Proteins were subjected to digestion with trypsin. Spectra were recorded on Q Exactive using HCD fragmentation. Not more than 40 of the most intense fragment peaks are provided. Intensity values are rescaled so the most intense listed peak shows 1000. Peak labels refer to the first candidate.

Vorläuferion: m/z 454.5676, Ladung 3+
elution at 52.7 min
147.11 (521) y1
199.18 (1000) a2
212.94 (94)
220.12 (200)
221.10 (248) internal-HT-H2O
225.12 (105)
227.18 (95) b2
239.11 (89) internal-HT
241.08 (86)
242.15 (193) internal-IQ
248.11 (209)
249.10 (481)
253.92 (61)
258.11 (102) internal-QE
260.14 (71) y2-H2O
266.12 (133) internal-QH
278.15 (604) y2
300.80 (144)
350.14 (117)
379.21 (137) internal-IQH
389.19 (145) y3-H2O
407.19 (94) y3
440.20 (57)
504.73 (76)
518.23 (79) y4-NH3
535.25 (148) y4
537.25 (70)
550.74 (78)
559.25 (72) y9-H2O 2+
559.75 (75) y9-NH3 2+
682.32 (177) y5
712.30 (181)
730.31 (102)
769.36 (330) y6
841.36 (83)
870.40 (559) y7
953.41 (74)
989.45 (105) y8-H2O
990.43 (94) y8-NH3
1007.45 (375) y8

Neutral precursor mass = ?
First m/z − 1.00728, then × 3: 1360.681 Da.

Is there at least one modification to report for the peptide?
No, none to report.

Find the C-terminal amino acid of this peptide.
Lysine, written K.

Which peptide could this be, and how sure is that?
{"IIQHTSFQEMK": "firm, 99%"}

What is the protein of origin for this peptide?
Sulfotransferase 1E1 (Sult1e1, P52844), residues 223 to 233; number of other genes with the same peptide: 1.

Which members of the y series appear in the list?
y1, y2, y3, y4, y5, y6, y7 and y8.

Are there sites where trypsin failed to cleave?
None were missed.

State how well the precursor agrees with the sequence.
The m/z should be 454.5676 in theory, so the error is 0.0 ppm.